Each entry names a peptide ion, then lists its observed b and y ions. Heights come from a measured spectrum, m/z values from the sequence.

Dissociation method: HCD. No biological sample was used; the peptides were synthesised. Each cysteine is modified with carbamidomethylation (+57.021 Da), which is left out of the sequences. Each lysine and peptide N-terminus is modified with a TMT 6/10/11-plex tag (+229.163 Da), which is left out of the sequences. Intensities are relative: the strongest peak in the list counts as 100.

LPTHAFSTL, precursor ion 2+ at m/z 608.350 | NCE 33
233.150 = 8 y2
320.182 = 2 y3
339.710 = 74 b4^2
343.254 = 10 b1
375.229 = 100 b5^2
448.763 = 35 b6^2
467.250 = 2 y4
492.279 = 20 b7^2
541.355 = 14 b3
542.803 = 4 b8^2
675.346 = 1 y6
678.414 = 12 b4
749.451 = 10 b5
873.446 = 1 y8
896.519 = 3 b6

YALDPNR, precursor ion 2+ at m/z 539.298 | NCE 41
175.119 = 28 y1
289.162 = 2 y2
386.215 = 100 y3
393.234 = 14 b1
464.271 = 16 b2
577.355 = 7 b3
685.363 = 1 y6
692.382 = 30 b4

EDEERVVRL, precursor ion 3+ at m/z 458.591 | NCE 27
132.102 = 1 y1
288.203 = 1 y2
321.724 = 11 y5^2
359.213 = 3 b1
386.245 = 100 y6^2
444.717 = 4 b5^2
450.767 = 28 y7^2
474.240 = 18 b2
486.340 = 4 y4
494.251 = 1 b6^2
508.280 = 3 y8^2
543.785 = 3 b7^2
603.282 = 16 b3
732.325 = 1 b4

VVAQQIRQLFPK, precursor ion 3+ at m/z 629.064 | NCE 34
237.168 = 11 y2^2
310.702 = 3 y3^2
329.239 = 40 b1
376.276 = 17 y1
428.307 = 19 b2
473.328 = 100 y2
499.344 = 17 b3
509.324 = 5 y6^2
512.827 = 42 b7^2
565.866 = 5 y7^2
576.856 = 16 b8^2
620.397 = 34 y3
627.403 = 15 b4
633.398 = 22 b9^2
693.925 = 8 y9^2
706.932 = 29 b10^2
729.443 = 18 y10^2
733.481 = 11 y4
755.461 = 21 b5
778.977 = 47 y11^2
861.540 = 10 y5
868.545 = 7 b6

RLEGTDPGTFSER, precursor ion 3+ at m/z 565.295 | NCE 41
175.119 = 20 y1
193.639 = 5 b1^2
304.162 = 2 y2
314.703 = 8 b3^2
343.213 = 2 b4^2
386.271 = 3 b1
391.194 = 6 y3
393.737 = 5 b5^2
397.196 = 4 y7^2
451.251 = 100 b6^2
499.777 = 2 b7^2
528.288 = 7 b8^2
538.262 = 9 y4
578.812 = 4 b9^2
628.398 = 1 b3
639.310 = 7 y5
652.346 = 2 b10^2
685.419 = 1 b4
696.331 = 19 y6
760.383 = 1 b12^2
786.467 = 2 b5
793.384 = 59 y7
901.494 = 11 b6

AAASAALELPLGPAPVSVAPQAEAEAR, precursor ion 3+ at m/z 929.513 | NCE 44
175.119 = 19 y1
246.156 = 20 y2
301.207 = 14 b1
372.244 = 16 b2
375.199 = 2 y3
443.282 = 21 b3
446.236 = 11 y4
530.314 = 31 b4
575.278 = 2 y5
601.351 = 59 b5
614.320 = 1 y12^2
646.315 = 5 y6
672.388 = 100 b6
774.374 = 2 y7
785.472 = 36 b7
871.427 = 29 y8
914.514 = 54 b8
942.464 = 16 y9
1027.599 = 11 b9
1041.532 = 8 y10
1128.564 = 16 y11
1227.633 = 4 y12
1324.686 = 21 y13
1395.723 = 3 y14
1492.775 = 8 y15
1549.797 = 4 y16
1759.934 = 3 y18

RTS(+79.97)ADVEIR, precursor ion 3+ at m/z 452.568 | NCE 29
175.119 = 27 y1
193.639 = 4 b1^2
244.163 = 7 b2^2
258.661 = 3 y4^2
288.203 = 100 y2
327.662 = 13 b3^2
417.246 = 20 y3
420.694 = 50 b5^2
470.229 = 19 b6^2
516.314 = 32 y4
534.750 = 65 b7^2
591.292 = 5 b8^2
631.341 = 13 y5
702.378 = 14 y6

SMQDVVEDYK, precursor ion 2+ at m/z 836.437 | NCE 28
317.202 = 16 b1
376.276 = 18 y1
448.243 = 14 b2
539.339 = 100 y2
576.301 = 11 b3
654.366 = 15 y3
691.328 = 50 b4
783.409 = 17 y4
790.397 = 19 b5
882.477 = 16 y5
889.465 = 15 b6
981.545 = 24 y6
1018.508 = 8 b7
1096.572 = 6 y7
1133.535 = 44 b8
1224.631 = 4 y8
1296.598 = 4 b9
1355.671 = 4 y9

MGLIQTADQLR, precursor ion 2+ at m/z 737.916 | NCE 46
175.119 = 77 y1
288.203 = 11 y2
361.211 = 33 b1
416.262 = 60 y3
418.232 = 71 b2
531.316 = 100 b3
602.326 = 5 y5
644.400 = 41 b4
703.373 = 5 y6
772.459 = 15 b5
831.432 = 3 y7
873.507 = 4 b6
944.544 = 5 b7
1059.571 = 4 b8
1114.621 = 3 y10

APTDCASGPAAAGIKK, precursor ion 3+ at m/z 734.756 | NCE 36
301.207 = 83 b1
367.270 = 6 y2^2
376.276 = 26 y1
398.260 = 2 b2
423.812 = 4 y3^2
452.323 = 21 y4^2
487.842 = 17 y5^2
499.308 = 7 b3
523.360 = 16 y6^2
607.405 = 34 y8^2
614.335 = 54 b4
635.916 = 31 y9^2
679.432 = 30 y10^2
714.951 = 14 y11^2
733.534 = 20 y2
774.365 = 14 b5
794.966 = 48 y12^2
845.402 = 16 b6
846.618 = 6 y3
852.479 = 12 y13^2
903.003 = 8 y14^2
903.639 = 38 y4
913.995 = 11 b15^2
932.435 = 17 b7
951.530 = 100 y15^2
974.676 = 37 y5
989.456 = 39 b8
1045.713 = 18 y6
1116.750 = 10 y7
1157.546 = 6 b10
1213.803 = 19 y8
1228.583 = 6 b11
1270.825 = 15 y9
1299.620 = 5 b12
1357.857 = 10 y10
1428.894 = 3 y11
1469.726 = 2 b14

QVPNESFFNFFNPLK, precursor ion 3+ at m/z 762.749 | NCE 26
120.081 = 28 imm(F)
293.710 = 25 y3^2
350.731 = 9 y4^2
358.229 = 3 b1
376.276 = 21 y1
457.297 = 29 b2
489.360 = 9 y2
586.413 = 100 y3
668.393 = 3 b4
700.456 = 41 y4
797.435 = 10 b5
847.524 = 27 y5
884.468 = 15 b6
994.592 = 5 y6
1031.536 = 27 b7
1108.635 = 4 y7
1178.604 = 10 b8
1292.647 = 9 b9
1439.716 = 4 b10

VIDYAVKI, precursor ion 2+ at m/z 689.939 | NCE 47
329.239 = 95 b1
330.236 = 7 y4^2
442.323 = 20 b2
489.360 = 28 y2
557.350 = 100 b3
588.428 = 12 y3
659.465 = 7 y4
720.413 = 29 b4
791.450 = 22 b5
822.529 = 7 y5
890.518 = 5 b6
937.556 = 4 y6
1050.640 = 2 y7

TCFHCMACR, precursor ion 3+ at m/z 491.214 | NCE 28
175.119 = 10 y1
331.218 = 2 b1
335.150 = 5 y2
349.133 = 8 y5^2
388.192 = 46 b4^2
406.187 = 26 y3
417.662 = 25 y6^2
468.207 = 40 b5^2
533.727 = 10 b6^2
537.227 = 55 y4
569.246 = 12 b7^2
571.212 = 3 y8^2
638.317 = 56 b3
649.261 = 3 b8^2
697.258 = 100 y5
775.376 = 11 b4
834.317 = 10 y6
981.385 = 1 y7